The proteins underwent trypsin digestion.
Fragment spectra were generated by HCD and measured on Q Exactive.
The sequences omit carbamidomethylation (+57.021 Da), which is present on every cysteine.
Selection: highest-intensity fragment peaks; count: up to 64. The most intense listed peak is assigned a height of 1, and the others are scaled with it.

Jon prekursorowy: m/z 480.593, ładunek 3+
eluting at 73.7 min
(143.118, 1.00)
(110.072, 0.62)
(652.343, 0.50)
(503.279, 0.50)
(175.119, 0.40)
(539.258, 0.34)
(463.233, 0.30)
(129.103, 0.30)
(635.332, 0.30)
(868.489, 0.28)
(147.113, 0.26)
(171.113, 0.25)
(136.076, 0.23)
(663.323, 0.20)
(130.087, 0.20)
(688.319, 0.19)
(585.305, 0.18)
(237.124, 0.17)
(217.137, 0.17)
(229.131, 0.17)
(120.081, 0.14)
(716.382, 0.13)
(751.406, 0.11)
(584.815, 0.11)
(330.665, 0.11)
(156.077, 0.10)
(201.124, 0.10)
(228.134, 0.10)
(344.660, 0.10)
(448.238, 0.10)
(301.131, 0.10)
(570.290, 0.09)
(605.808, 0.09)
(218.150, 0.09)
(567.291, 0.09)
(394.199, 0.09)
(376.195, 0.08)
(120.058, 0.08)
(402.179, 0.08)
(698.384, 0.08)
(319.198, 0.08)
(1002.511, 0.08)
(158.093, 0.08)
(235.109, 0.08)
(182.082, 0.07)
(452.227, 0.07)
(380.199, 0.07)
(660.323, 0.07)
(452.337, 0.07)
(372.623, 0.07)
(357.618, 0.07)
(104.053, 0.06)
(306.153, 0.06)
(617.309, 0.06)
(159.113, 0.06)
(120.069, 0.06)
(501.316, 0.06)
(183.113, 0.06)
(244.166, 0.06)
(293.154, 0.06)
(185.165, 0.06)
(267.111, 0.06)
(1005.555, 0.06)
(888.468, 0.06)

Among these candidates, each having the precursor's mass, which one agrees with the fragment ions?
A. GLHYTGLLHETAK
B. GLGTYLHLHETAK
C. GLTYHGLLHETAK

Answer: C

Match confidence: high, 99%
Assignments:
immonium H	110.072
y1-H2O	129.103
y1-NH3	130.087
immonium Y	136.076
a2	143.118
y1	147.113
b2	171.113
y2-NH3	201.124
y2	218.150
a3	244.166
HE internal	267.111
y5 2+	293.154
YH internal	301.131
b6-H2O 2+	306.153
y3	319.198
TYH internal	402.179
y4	448.238
y9 2+	503.279
y5-H2O	567.291
y10 2+	584.815
y5	585.305
y11 2+	635.332
y6	698.384
y8	868.489
y9	1005.555